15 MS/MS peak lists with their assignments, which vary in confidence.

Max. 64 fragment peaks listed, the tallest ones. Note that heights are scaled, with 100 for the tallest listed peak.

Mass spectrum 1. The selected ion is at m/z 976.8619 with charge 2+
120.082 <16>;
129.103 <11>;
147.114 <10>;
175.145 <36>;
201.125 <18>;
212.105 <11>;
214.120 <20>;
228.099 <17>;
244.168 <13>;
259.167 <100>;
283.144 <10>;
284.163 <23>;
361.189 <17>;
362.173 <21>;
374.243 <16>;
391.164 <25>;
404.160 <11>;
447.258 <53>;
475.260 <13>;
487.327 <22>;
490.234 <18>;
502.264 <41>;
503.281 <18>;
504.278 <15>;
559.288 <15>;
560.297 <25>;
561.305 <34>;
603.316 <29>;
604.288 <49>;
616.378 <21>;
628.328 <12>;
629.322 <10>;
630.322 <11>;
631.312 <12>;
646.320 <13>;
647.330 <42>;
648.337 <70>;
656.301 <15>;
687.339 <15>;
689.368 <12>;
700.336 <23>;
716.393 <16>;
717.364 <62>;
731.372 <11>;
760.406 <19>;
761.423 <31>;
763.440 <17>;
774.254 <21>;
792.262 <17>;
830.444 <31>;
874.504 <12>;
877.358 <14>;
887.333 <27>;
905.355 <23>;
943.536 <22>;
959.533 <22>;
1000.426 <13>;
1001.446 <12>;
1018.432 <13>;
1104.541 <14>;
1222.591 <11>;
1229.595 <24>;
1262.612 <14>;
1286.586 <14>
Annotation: no ion series assigned
Best candidate: no confident match

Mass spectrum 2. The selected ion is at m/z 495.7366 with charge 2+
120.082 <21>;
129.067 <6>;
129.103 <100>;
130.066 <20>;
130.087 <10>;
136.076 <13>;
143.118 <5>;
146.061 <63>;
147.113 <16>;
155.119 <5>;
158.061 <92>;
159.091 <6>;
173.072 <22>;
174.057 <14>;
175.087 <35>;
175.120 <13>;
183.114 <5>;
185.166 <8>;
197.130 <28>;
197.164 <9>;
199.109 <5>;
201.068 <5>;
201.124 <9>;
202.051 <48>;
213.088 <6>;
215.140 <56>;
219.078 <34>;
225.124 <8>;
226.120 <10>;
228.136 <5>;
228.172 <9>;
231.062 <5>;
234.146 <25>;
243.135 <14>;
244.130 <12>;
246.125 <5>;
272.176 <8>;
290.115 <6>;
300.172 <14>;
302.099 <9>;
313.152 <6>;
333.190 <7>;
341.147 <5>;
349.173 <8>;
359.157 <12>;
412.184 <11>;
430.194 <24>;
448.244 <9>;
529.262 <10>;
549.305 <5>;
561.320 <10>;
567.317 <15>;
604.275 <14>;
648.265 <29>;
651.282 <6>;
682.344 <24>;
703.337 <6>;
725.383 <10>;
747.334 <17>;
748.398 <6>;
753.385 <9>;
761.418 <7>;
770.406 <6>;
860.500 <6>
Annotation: no ion series assigned
Best candidate: unidentified

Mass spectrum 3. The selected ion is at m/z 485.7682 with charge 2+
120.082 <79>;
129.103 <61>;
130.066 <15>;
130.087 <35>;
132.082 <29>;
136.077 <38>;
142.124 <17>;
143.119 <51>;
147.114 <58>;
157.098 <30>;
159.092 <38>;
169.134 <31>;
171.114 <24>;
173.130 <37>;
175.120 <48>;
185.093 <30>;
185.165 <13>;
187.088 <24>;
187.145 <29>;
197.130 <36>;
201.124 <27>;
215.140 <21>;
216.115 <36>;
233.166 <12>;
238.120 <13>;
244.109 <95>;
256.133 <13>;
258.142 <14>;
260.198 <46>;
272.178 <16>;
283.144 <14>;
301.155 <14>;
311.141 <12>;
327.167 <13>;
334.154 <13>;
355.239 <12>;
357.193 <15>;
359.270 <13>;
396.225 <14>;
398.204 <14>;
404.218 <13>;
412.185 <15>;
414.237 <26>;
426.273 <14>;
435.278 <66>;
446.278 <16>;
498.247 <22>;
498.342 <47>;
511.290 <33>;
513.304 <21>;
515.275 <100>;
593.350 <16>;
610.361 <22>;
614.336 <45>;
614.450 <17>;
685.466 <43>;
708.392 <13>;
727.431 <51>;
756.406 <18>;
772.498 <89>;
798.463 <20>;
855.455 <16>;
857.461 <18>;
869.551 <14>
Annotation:
175.12: y1 +R
515.28: y4 +PGW
258.14: y4^2
614.34: y5 +V
727.43: y6 +I
244.11: b2 +GW
357.19: b3 +I
498.25: y4-17
216.12: a2
159.09: imm W
Best candidate: GWIVPGWR [55%]; else GWLVPGWR [5%]

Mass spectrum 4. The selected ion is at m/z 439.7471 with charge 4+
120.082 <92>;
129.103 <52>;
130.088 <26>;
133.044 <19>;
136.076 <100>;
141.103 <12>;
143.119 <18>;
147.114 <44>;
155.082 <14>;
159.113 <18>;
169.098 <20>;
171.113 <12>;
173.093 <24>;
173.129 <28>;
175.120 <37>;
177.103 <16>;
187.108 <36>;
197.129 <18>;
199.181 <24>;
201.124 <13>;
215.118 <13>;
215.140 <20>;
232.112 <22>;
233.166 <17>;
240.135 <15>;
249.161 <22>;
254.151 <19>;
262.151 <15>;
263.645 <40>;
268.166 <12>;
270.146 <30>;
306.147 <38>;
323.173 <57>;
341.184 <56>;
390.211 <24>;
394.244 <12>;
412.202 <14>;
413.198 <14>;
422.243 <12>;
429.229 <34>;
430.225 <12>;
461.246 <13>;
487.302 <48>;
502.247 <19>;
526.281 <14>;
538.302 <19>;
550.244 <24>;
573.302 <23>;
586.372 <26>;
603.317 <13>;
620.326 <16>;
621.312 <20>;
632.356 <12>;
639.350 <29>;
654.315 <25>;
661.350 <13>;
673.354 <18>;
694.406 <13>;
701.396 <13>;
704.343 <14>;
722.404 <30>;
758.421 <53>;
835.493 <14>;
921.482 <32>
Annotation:
147.11: y1 +K
526.28: b4
263.65: b4^2
129.10: y1-18
130.09: y1-17
603.32: y5-18
120.08: imm F
136.08: imm Y
Best candidate: KYPHIFHVLYDPVK [45%]

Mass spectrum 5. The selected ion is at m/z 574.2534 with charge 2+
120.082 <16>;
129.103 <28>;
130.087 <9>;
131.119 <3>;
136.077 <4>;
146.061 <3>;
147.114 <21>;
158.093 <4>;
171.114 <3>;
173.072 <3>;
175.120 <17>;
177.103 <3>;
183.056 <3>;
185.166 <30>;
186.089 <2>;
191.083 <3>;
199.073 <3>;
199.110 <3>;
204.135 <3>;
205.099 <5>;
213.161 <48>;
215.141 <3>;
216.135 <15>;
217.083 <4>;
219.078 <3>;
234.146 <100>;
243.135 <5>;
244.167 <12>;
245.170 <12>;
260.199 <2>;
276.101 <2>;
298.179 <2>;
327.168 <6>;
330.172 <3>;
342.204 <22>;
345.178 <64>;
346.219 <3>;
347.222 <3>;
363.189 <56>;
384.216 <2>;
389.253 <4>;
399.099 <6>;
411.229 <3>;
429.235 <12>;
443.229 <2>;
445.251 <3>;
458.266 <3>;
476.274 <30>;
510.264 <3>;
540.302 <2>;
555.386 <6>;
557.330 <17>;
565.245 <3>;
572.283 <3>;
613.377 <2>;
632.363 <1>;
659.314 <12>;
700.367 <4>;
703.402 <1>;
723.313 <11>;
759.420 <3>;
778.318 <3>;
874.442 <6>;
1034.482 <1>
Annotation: no ion series assigned
Best candidate: unknown

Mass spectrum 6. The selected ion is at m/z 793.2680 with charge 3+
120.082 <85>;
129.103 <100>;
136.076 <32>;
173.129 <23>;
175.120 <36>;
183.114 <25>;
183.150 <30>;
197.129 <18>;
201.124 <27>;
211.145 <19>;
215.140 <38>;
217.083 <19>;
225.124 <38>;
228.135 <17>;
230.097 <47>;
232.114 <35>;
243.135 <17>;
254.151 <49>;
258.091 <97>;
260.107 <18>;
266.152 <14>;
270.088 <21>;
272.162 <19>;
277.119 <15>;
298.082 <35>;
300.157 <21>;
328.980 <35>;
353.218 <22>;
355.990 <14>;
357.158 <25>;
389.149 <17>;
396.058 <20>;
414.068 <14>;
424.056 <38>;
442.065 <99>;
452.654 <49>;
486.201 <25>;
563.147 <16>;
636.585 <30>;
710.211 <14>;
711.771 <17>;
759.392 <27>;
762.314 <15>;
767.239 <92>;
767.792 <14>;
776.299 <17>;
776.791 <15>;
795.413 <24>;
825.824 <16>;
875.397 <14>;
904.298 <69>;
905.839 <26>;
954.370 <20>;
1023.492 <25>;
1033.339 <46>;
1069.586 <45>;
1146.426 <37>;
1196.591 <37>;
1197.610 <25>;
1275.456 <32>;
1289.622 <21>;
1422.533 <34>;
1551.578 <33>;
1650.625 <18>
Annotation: no ion series assigned
Best candidate: unknown

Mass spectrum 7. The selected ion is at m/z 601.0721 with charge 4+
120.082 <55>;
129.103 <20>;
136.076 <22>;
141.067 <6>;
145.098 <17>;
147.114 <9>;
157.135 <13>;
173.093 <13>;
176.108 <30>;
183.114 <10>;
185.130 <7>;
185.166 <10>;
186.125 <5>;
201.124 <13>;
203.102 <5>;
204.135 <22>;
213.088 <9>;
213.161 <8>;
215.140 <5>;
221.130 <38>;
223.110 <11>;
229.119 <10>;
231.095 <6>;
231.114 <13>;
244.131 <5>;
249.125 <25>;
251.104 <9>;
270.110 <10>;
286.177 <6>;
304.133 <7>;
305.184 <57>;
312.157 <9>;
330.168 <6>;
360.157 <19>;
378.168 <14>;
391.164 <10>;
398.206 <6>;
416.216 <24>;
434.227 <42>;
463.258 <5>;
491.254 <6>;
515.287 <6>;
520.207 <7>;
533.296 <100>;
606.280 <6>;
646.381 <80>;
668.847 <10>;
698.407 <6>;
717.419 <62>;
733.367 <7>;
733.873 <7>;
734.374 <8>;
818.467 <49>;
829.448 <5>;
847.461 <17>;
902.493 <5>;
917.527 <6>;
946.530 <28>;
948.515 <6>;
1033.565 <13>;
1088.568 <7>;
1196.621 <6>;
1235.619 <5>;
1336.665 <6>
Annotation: no ion series assigned
Best candidate: unidentified

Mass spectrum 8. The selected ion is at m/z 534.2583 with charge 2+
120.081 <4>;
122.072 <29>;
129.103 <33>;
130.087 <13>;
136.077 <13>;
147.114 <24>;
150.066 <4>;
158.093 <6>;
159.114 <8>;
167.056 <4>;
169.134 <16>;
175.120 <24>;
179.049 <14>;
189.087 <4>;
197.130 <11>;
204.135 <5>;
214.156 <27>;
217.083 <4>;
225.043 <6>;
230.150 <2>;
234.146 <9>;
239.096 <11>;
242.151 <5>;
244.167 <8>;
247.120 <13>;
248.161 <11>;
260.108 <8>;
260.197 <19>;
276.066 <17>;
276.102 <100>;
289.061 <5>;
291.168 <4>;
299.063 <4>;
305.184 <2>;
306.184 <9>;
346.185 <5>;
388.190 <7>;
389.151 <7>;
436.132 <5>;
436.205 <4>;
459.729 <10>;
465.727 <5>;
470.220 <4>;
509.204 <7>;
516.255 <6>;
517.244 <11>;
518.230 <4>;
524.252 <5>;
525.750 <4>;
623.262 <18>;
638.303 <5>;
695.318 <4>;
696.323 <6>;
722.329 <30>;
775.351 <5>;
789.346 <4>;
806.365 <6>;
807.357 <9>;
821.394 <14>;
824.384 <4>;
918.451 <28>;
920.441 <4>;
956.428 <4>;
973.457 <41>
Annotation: no ion series assigned
Best candidate: no peptide assigned

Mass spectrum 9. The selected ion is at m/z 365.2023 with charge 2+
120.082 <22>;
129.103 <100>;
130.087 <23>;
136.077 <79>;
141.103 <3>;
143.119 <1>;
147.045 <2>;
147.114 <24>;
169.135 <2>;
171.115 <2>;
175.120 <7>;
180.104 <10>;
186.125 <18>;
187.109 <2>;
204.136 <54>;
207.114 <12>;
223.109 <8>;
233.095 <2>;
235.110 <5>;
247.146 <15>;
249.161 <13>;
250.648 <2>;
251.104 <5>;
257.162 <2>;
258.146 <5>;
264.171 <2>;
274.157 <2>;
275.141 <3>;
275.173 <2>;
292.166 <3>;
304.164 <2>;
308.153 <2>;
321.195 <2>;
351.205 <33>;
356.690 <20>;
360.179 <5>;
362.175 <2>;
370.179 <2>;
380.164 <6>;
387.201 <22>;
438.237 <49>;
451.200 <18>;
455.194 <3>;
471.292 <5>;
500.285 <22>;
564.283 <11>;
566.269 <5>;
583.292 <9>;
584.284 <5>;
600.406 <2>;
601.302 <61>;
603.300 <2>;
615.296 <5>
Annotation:
147.11: y1 +K
204.14: y2 +G
601.30: y6
186.13: b2 +KG
583.29: b6
129.10: y1-18
130.09: y1-17
187.11: y2-17
356.69: p-17^2
Best candidate: KGNPEGK [45%]

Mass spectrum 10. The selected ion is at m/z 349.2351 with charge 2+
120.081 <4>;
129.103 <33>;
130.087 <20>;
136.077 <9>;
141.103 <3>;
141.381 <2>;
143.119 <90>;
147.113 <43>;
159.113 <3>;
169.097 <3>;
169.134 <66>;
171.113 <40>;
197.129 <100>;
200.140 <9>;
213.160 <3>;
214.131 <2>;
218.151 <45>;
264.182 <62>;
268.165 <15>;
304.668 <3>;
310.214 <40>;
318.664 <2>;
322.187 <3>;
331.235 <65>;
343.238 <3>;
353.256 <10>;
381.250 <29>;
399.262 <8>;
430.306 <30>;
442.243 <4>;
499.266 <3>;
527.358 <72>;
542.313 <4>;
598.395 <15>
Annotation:
147.11: y1 +K
218.15: y2 +A
331.24: y3 +I
430.31: y4 +V
527.36: y5 +P
264.18: y5^2
598.40: y6 +A
171.11: b2 +VA
268.17: b3 +P
129.10: y1-18
130.09: y1-17
200.14: y2-18
143.12: a2
141.10: internal AP-28
169.10: internal AP
169.13: internal PV-28
197.13: internal PV
213.16: internal VI
310.21: internal PVI
381.25: internal APVI
Best candidate: VAPVIAK [95%]

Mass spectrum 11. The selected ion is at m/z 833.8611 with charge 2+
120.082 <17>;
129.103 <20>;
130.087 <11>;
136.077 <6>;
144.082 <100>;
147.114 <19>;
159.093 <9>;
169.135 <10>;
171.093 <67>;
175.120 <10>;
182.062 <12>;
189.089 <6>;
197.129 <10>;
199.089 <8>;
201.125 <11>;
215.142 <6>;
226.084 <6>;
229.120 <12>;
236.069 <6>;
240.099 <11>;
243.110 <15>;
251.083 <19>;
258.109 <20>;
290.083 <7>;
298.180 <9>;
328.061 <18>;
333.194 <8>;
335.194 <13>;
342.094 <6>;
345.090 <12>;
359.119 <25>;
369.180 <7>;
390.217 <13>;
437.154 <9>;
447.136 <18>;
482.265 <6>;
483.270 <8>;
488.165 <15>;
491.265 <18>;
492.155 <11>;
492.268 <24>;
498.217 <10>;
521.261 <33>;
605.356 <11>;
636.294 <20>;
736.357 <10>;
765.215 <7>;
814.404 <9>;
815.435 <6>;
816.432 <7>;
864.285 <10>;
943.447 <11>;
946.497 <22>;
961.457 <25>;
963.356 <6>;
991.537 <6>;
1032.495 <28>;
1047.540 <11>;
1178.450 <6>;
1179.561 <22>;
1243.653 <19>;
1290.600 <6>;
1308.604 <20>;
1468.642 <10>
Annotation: no ion series assigned
Best candidate: none found

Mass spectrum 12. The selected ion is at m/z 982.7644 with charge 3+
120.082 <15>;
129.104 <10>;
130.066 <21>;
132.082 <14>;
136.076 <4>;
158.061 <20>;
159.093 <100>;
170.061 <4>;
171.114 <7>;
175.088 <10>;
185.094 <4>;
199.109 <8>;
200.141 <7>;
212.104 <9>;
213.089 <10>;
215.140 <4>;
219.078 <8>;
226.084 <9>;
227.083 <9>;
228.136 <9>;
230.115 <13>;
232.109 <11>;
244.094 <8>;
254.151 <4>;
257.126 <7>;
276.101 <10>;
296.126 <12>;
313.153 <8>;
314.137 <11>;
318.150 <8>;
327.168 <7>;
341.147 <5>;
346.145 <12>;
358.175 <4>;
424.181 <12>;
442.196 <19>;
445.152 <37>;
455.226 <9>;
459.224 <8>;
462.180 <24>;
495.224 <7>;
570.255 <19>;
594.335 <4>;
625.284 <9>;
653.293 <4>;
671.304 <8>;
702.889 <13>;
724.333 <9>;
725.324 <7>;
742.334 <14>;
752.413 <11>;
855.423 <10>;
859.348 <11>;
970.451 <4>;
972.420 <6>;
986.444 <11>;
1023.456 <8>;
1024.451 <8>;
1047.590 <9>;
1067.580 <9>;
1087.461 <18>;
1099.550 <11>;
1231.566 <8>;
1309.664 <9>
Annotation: no ion series assigned
Best candidate: no confident match

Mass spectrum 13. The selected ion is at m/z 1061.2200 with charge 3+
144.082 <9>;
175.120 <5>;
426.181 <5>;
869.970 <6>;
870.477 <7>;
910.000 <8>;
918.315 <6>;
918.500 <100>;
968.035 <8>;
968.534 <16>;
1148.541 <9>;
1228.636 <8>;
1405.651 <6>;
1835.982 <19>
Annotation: no ion series assigned
Best candidate: no reliable match

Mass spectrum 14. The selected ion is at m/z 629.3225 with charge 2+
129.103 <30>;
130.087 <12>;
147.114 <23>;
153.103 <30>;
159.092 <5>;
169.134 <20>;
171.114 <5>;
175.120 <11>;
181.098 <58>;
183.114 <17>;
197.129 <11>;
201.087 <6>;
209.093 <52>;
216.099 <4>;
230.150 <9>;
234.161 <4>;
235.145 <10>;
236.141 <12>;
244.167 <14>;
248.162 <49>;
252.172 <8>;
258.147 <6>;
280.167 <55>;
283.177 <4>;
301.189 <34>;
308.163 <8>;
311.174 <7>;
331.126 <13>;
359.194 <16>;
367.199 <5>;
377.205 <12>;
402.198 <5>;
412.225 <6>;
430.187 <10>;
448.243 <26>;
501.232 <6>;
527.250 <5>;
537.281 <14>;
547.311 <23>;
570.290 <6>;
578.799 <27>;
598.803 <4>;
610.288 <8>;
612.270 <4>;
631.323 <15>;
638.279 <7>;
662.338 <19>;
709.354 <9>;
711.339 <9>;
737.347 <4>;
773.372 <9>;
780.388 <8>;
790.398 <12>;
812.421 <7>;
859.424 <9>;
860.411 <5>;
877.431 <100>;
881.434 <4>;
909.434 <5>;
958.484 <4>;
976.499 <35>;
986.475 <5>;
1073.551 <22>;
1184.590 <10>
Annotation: no ion series assigned
Best candidate: unknown

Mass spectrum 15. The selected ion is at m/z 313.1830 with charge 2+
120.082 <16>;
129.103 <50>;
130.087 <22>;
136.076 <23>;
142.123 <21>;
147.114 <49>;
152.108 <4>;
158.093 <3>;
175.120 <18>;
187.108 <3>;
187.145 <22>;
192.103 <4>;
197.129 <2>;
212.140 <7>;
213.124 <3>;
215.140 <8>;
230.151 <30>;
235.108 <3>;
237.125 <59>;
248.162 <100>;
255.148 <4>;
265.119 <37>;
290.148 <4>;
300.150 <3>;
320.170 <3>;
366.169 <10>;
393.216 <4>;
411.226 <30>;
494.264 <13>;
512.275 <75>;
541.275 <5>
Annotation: no ion series assigned
Best candidate: no reliable match

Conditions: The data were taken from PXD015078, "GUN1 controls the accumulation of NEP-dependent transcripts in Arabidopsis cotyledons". Source organism: Arabidopsis thaliana. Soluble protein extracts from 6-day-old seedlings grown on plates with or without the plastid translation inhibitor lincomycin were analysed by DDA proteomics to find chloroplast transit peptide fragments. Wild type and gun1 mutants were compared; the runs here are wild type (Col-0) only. The proteins had been digested by trypsin. Instrument of acquisition: Q Exactive.